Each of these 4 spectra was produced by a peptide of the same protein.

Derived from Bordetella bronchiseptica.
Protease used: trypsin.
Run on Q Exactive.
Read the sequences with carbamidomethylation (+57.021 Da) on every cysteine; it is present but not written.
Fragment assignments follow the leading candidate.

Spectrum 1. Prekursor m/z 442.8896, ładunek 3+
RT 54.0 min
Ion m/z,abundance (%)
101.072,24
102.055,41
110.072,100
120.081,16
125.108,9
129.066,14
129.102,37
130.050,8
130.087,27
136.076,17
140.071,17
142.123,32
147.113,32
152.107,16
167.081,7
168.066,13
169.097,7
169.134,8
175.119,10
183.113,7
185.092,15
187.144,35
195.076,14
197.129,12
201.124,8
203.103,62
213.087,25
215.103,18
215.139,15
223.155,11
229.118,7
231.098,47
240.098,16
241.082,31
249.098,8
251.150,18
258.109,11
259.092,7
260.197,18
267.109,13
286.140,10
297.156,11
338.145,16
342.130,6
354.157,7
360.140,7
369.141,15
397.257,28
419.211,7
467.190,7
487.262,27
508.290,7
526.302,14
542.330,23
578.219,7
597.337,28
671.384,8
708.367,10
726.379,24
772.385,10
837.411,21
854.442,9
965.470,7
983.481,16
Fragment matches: 101.072: Imm-Q; 102.055: Imm-E; 110.072: Imm-H; 129.102: y1-H2O; 130.087: y1-NH3; 147.113: y1; 187.144: a2; 197.129: b2-H2O; 215.139: b2; 260.197: y2; 338.145: int. AEH; 342.130: int. TEE-H2O; 360.140: int. TEE; 397.257: y3; 419.211: y7-NH3²⁺; 467.190: int. EAEH; 508.290: y4-H2O; 526.302: y4; 597.337: y5; 708.367: y6-H2O; 726.379: y6; 837.411: y7-NH3; 854.442: y7; 965.470: y8-H2O; 983.481: y8
Candidates: {"LTEEQEAEHLK": 0.99}

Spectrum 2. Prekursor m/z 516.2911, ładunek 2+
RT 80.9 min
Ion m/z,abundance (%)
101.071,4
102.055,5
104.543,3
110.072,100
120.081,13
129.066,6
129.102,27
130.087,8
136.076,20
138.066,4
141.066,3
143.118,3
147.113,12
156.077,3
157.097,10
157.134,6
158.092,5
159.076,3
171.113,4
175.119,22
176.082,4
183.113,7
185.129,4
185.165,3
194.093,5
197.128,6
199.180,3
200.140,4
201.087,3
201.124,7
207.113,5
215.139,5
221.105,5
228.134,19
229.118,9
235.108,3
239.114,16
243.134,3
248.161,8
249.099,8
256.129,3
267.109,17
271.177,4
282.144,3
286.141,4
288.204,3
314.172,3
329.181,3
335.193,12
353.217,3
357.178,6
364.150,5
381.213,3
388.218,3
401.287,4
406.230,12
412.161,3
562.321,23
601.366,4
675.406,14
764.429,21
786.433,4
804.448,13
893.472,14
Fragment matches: 101.071: a2; 102.055: Imm-E; 129.066: b2; 129.102: y1-H2O; 130.087: y1-NH3; 147.113: y1; 200.140: a3; 228.134: b3; 248.161: y2; 286.141: int. GVE; 329.181: a4; 335.193: y3; 357.178: b4; 388.218: y4-H2O; 406.230: y4; 562.321: y6; 675.406: y7; 786.433: y8-H2O; 804.448: y8
Candidates: {"AGVEIGVASTK": 0.99}
Probably co-isolated: HEYAELLR/2 at m/z 515.77, with 175.119: y1; 267.109: b2; 288.204: y2; 401.287: y3; 601.366: y5; 764.429: y6; 893.472: y7

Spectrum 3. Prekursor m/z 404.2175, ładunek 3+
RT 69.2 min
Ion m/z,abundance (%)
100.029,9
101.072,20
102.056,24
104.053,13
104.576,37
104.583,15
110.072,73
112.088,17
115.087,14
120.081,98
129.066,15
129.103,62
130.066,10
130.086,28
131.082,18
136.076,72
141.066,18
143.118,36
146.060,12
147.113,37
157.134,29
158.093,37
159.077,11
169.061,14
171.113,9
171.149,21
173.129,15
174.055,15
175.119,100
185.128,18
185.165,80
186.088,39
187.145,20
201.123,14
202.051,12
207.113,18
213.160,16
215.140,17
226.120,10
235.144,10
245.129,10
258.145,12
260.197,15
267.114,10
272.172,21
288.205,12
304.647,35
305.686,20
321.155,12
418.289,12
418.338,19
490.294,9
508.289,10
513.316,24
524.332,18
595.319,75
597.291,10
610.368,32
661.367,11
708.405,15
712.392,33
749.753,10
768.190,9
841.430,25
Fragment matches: 102.056: Imm-E; 104.053: Imm-M; 110.072: Imm-H; 112.088: Imm-R-NH3; 157.134: a2; 158.093: y1-NH3; 175.119: y1; 185.128: b2; 288.205: y2; 524.332: y4; 712.392: y6; 841.430: y7
Candidates: {"IANAEGMHVIR": 0.99}

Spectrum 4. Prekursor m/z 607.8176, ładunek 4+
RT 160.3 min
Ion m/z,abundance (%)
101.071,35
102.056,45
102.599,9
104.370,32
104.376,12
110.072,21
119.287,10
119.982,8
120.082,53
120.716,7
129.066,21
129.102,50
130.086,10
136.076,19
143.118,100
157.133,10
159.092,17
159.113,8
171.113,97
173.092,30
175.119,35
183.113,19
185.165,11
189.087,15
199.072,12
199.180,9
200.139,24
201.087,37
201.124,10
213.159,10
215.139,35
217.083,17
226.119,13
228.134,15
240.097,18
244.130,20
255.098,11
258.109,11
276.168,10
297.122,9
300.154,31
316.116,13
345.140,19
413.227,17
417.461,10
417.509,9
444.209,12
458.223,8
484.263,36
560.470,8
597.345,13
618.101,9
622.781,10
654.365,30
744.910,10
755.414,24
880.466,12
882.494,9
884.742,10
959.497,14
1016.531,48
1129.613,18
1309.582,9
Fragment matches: 101.071: Imm-Q; 102.056: Imm-E; 110.072: Imm-H; 120.082: Imm-F; 143.118: a2; 171.113: b2; 173.092: int. AE-CO; 175.119: y1; 183.113: int. LS-H2O; 189.087: int. SE-CO; 199.072: int. SE-H2O; 200.139: int. QV-CO; 201.087: int. AE; 201.124: int. LS; 217.083: int. SE; 228.134: int. QV; 240.097: int. EQ-H2O; 244.130: int. DK; 258.109: int. EQ; 276.168: y2; 300.154: b3; 316.116: int. AED; 345.140: int. SEQ; 413.227: y3; 444.209: int. SEQV; 458.223: int. LSEQ; 484.263: y4; 597.345: y5; 654.365: y6; 755.414: y7; 959.497: y9; 1016.531: y10; 1129.613: y11
Candidates: {"VAELSEQVAEDKLGGFTGIAHTR": 0.99}

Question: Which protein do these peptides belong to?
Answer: Glutamine--fructose-6-phosphate aminotransferase [isomerizing] (glmS, Q7WE36).

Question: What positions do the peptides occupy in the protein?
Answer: VAELSEQVAEDKLGGFTGIAHTR (51-73), AGVEIGVASTK (394-404), LTEEQEAEHLK (427-437), IANAEGMHVIR (555-565).

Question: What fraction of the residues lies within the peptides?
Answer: 56 of 610 residues, which is 9%.